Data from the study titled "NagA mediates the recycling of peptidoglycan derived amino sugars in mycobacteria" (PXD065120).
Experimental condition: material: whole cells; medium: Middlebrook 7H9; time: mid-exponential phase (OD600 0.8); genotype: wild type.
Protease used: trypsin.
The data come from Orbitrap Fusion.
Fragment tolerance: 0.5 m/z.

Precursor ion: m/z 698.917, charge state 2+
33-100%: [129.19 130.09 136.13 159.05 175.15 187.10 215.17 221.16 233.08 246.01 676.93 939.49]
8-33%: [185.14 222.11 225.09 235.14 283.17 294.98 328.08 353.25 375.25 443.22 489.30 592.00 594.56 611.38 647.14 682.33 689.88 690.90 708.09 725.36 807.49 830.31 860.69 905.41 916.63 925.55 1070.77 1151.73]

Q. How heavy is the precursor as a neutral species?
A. 1395.819 Da, which is the difference m/z − 1.00728 multiplied by 2.

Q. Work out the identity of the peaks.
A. [(175.15, "y1"), (187.10, "a2"), (215.17, "b2"), (246.01, "y2"), (375.25, "y3"), (592.00, "y10^2"), (611.38, "y5-NH3"), (689.88, "prec-H2O^2"), (725.36, "y6-NH3"), (925.55, "b8"), (939.49, "y8-NH3"), (1151.73, "b10")]

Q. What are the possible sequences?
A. {"TLIITINRPEAR": "99%"}

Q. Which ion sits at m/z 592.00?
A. The ion y10^2 accounts for m/z 592.00: the last 10 residues (IITINRPEAR), charge 2+.

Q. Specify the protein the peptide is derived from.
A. Carnitinyl-CoA dehydratase (MSMEG_2227, A0QUJ1), residues 14 to 25.

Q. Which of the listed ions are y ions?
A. y1, y2, y3 and y10.

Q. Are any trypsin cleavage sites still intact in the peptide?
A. Count: 0.